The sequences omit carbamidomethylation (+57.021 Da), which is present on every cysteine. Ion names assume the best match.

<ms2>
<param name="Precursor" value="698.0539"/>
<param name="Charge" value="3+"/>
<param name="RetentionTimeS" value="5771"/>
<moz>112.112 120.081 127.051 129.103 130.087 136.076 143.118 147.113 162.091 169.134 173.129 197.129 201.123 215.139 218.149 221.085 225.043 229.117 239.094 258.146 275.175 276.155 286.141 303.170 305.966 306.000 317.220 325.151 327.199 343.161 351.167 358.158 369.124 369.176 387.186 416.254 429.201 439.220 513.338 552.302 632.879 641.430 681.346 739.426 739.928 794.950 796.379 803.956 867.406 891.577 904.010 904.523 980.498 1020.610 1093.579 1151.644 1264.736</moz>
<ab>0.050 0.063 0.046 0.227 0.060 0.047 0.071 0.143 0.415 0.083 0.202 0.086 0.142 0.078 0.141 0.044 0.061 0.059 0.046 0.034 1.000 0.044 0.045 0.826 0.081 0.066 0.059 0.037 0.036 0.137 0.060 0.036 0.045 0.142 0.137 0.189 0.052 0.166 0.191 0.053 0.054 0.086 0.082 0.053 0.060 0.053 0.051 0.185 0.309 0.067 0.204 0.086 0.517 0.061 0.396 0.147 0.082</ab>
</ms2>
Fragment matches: 147.113 y1 +K, 218.149 y2 +A, 317.220 y3 +V, 513.338 y5 +PV, 641.430 y6 +K, 891.577 y8 +HL, 1020.610 y9 +E, 1151.644 y10 +M, 1264.736 y11 +L, 632.879 y11^2, 739.426 y13^2 +NV, 803.956 y14^2 +E, 904.010 y16^2 +TV, 286.141 b3 +GDI, 387.186 b4 +T, 129.103 y1-H2O, 130.087 y1-NH3, 201.123 y2-NH3, 794.950 y14-H2O^2, 369.176 b4-H2O, 258.146 a3, 325.151 internal VEN-H2O, 327.199 internal NVL, 343.161 internal VEN, 739.928 y13^2 isotope
Interpretation: GDITVENVLMEHLKPVVAK
Confidence: 99%
Could also be: none
Intensity explained: 32%
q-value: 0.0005
Protein: UDP-N-acetylglucosamine 1-carboxyvinyltransferase (murA, Q18CL1)
Species: Clostridioides difficile
Residues the ladder does not order: G1-I3, N7-V8, H12-L13, P15-V16

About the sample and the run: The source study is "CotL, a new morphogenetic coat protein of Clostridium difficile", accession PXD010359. Taxon: Clostridioides difficile 630. Conditions of this sample: strain: 630; material: spores; extract: total spore proteins, urea 8 M. Digestion was done with trypsin. The measurements used Q Exactive HF as the mass spectrometer and HCD for fragmentation.